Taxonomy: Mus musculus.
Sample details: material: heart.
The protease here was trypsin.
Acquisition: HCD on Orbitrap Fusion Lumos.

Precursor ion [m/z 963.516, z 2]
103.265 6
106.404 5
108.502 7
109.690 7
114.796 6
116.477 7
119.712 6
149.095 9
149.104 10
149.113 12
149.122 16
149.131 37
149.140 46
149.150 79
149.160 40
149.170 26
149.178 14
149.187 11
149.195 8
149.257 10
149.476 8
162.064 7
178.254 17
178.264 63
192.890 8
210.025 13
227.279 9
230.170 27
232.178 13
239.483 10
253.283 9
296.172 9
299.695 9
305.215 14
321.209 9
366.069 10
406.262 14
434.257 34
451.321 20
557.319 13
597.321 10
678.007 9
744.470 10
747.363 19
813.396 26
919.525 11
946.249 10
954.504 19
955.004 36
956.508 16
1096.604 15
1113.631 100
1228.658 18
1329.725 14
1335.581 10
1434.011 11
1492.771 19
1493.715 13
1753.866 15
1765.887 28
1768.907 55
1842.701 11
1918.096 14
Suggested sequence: (tmtpro)-EYTDGSFTNRK(tmtpro)
Confidence: confident
Alternative assignments: none found
Modifications: a TMTpro tag on the N-terminus and a TMTpro tag on K11
Molecular formula: C72[13C]14H134N18[15N]4O27
Theoretical neutral mass: 1925.0140 Da
Explained intensity: 29%
Bond coverage: 5 of 10
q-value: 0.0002
Protein's organism: Mus musculus
Observed mass: 1925.017 Da
Annotation: 305.215 is whole tag | 406.262 is a1 | 434.257 is b1 | 451.321 is y1 | 557.319 is y7^2+ | 597.321 is b2 | 813.396 is b4 | 954.504 is parent-18^2+ | 955.004 is parent-17^2+ | 1096.604 is y7-17 | 1113.631 is y7 | 1228.658 is y8 | 1492.771 is y10